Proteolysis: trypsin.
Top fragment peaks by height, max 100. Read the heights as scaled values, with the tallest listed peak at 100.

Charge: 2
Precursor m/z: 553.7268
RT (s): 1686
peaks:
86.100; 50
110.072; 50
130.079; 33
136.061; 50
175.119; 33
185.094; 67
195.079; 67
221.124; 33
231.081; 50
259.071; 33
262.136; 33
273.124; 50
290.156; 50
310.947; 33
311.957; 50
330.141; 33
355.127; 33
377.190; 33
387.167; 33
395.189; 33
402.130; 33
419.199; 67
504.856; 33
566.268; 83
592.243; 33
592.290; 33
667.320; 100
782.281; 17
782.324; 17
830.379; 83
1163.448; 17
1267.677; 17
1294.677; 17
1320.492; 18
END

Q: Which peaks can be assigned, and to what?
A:
ion	m/z
y1 +R	175.119
y2 +D	290.156
y3 +E	419.199
y4 +F	566.268
y5 +T	667.320
y6 +Y	830.379
y2-NH3	273.124
b2-H2O	259.071

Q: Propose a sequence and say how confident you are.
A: EM[Oxidation]YTFEDR, 0.99

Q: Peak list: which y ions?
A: y1, y2, y3, y4, y5 and y6.

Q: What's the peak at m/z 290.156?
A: m/z 290.156 is labelled y2, which refers to the last 2 residues (DR), charge 1+.

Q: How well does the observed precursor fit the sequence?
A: Calculation gives m/z 553.7266, hence an error of +0.4 ppm.